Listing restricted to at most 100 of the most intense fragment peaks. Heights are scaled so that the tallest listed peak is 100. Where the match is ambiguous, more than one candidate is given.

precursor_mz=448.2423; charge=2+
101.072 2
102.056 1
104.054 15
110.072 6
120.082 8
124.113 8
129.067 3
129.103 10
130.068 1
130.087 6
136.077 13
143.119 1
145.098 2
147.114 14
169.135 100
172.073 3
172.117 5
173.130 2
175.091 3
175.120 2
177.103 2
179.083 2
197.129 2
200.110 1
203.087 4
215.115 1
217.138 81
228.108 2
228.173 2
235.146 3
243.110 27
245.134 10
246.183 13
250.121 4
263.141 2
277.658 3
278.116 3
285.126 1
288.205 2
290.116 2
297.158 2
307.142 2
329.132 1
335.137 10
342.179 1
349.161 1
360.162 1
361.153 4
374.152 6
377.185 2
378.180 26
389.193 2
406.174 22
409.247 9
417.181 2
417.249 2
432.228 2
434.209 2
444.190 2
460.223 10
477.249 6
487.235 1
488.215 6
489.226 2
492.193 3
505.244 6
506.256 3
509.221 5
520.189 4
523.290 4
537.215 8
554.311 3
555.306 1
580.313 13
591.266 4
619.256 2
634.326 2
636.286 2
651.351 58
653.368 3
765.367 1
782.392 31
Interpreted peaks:
* 147.114 = y1 +K
* 246.183 = y2 +V
* 409.247 = y3 +Y
* 523.290 = y4 +N
* 580.313 = y5 +G
* 651.351 = y6 +A
* 782.392 = y7 +M
* 245.134 = b2 +IM
* 487.235 = b5 +AGN
* 129.103 = y1-H2O
* 130.087 = y1-NH3
* 228.173 = y2-H2O
* 634.326 = y6-NH3
* 765.367 = y7-NH3
* 217.138 = a2
* 101.072 = int(AG-CO)
* 129.067 = int(AG)
* 172.073 = int(GN)
* 175.091 = int(MA-CO)
* 203.087 = int(MA)
* 235.146 = int(YV-CO)
* 243.110 = int(AGN)
* 250.121 = int(NY-CO)
* 263.141 = int(YV)
* 278.116 = int(NY)
* 335.137 = int(GNY)
* 374.152 = int(MAGN)
* 377.185 = int(NYV)
* 406.174 = int(AGNY)
* 434.209 = int(GNYV)
* 104.054 = M immonium
* 136.077 = Y immonium
Putative IDs:
1. IMAGNYVK (0.99)
Modifications: none
Theoretical neutral mass: 894.4633 Da
Precursor mass error: +7.5 ppm
Bonds covered: 7 of 7
Observed mass: 894.470 Da
Peptide ends: one end was not made by the enzyme

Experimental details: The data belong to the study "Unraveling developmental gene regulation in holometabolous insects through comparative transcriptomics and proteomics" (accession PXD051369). This sample is of Bombyx mori origin. Conditions of this sample: material: whole animal; time: egg, freshly laid (white); stage: egg. Digestion: trypsin. Run on Orbitrap Exploris 480, fragmented with HCD.